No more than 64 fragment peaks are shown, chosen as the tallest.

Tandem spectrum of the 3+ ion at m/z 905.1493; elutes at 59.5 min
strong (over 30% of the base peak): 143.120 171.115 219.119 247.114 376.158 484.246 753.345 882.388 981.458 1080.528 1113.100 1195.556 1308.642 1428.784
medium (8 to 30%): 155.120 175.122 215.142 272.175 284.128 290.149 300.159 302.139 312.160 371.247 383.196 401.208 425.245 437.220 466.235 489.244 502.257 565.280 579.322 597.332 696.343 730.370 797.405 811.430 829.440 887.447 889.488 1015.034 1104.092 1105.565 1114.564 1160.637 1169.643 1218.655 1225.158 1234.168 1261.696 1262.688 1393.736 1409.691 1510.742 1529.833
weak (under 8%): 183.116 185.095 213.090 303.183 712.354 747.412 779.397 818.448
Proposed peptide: M[Oxidation]VELPVSGAFHTPLLTDAATQLTER
Reliability: very strong
Modifications: oxidation on M1
Elemental formula: C119H193N31O39S
Matched intensity: 39%
Bond coverage: 12 of 24
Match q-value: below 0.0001
Peak annotations: 175.12 = y1; 747.41 = y6; 818.45 = y7; 889.49 = y8; 1105.57 = y10; 1218.66 = y11; 1428.78 = y13; 1529.83 = y14; 1015.03 = y19(2+); 1113.10 = y21(2+); 1169.64 = y22(2+); 1234.17 = y23(2+); 247.11 = b2; 376.16 = b3; 489.24 = b4; 1104.09 = y21-H2O(2+); 1160.64 = y22-H2O(2+); 1225.16 = y23-H2O(2+); 183.12 = b2-CH4SO; 312.16 = b3-CH4SO; 425.25 = b4-CH4SO; 219.12 = a2
Likely co-fragmented peptide: GIETTLDVVEGMQFDR (2+, m/z 905.45): 171.12 = b2; 290.15 = y2; 300.16 = b3; 401.21 = b4; 437.22 = y3; 502.26 = b5; 565.28 = y4; 730.37 = b7; 753.35 = y6; 829.44 = b8; 882.39 = y7; 981.46 = y8; 1080.53 = y9; 1195.56 = y10; 1308.64 = y11; 1409.69 = y12; 1510.74 = y13

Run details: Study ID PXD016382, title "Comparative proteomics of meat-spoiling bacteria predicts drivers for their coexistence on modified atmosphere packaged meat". Protein digestion was performed with trypsin. Mass spectrometer: Q Exactive HF-X. Fragmentation method: HCD.